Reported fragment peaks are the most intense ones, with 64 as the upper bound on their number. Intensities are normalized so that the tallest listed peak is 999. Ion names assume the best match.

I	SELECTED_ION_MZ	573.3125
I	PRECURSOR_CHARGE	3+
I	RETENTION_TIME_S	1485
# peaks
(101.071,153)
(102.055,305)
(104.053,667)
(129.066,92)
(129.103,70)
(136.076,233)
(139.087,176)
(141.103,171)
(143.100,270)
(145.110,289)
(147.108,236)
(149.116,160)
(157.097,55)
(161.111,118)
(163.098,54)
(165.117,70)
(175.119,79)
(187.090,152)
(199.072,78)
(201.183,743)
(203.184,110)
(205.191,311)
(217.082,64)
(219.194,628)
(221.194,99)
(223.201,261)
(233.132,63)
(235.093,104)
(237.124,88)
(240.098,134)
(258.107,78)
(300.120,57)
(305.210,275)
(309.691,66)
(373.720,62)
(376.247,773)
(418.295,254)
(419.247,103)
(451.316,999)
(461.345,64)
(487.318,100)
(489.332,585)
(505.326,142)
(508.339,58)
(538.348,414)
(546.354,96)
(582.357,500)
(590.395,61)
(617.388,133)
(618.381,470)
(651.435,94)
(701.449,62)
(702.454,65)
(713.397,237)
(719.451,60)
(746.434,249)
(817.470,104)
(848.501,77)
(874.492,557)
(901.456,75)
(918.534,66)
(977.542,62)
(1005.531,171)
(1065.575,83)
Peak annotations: {"451.316": "y1", "376.247": "b1", "104.053": "imm M", "489.332": "b2", "874.492": "b6", "582.357": "y2", "102.055": "imm E", "305.210": "tag ion", "746.434": "b4", "713.397": "y3", "1005.531": "b7", "101.071": "imm Q", "240.098": "internal EQ-H2O", "817.470": "b5", "129.066": "internal AG", "258.107": "internal EQ", "901.456": "y5", "977.542": "a7"}
Candidate peptides:
- [iTRAQ8plex]-AIEQAGMMMK[iTRAQ8plex], 0.99
Molecular formula: C59[13C]14H128N18[15N]2O20S3; Calculated monoisotopic mass: 1716.9186 Da; Intensity explained: 45%; From protein: Gamma-soluble NSF attachment protein (A0A3Q1GNK1); Position in protein: 71-80; Protein's organism: Acanthochromis polyacanthus; Measured neutral mass: 1716.916 Da; Peptide ends: one end was not made by the enzyme; Residues the ladder does not order: E3-Q4

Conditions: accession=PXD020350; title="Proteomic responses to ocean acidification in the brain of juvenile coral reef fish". Source species: Acanthochromis polyacanthus. Recorded for this sample: material: whole brain; time: juvenile, 5 weeks old; extract: protein, tryptic peptides, SCX fractionated; mixed channels: control and elevated CO2 (short-term, long-term, inter-generational) for sensitive and tolerant parental phenotypes. The digestion used trypsin. Mass spectrometer used: Q Exactive HF.